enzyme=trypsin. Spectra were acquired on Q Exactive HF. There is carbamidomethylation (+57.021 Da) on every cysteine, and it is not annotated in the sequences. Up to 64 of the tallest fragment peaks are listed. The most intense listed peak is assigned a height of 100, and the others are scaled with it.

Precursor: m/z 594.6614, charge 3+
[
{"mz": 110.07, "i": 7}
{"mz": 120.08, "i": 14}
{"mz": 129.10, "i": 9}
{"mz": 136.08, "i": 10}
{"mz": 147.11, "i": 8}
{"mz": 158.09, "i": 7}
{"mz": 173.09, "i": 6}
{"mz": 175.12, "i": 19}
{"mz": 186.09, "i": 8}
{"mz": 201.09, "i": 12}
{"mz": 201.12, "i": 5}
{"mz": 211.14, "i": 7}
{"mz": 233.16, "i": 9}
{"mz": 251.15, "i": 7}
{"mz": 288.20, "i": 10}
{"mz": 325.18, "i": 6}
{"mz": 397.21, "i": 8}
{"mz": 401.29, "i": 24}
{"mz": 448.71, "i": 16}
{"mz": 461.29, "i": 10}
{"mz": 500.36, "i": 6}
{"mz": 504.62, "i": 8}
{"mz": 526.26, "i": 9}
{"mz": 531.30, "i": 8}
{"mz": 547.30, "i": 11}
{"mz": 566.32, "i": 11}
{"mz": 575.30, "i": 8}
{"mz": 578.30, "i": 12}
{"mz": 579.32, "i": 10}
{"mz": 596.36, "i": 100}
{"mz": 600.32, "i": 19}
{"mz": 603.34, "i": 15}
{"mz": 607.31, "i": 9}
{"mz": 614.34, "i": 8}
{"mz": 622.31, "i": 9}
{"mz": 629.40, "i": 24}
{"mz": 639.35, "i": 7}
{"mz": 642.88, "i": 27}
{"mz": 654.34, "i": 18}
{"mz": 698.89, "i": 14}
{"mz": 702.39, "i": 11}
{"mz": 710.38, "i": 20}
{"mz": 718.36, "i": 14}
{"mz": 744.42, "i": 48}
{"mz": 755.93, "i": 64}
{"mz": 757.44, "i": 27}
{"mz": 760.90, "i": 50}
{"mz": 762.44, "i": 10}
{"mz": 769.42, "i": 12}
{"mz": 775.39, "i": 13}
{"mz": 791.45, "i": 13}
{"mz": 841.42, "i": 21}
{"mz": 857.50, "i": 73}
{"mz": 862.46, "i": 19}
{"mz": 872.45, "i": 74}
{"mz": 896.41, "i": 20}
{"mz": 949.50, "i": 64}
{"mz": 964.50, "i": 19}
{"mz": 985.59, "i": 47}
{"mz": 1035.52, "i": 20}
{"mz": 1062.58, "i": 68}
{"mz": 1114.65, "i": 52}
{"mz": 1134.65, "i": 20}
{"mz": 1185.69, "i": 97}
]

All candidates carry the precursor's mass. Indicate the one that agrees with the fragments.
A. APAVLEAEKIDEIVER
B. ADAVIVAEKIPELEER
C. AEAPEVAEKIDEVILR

Candidate C. For the b and y ions, the match counts are 1 for A, 3 for B and 14 for C.

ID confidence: almost certain, 99%
Fragment ions:
1185.69: y10
857.50: y7
755.93: y13++
1114.65: y9
744.42: y6
985.59: y8
642.88: y11++
629.40: y5
401.29: y3
175.12: y1
698.89: y12-NH3++
791.45: y14++
201.09: b2
288.20: y2
397.21: internal APEV
158.09: y1-NH3
173.09: a2
500.36: y4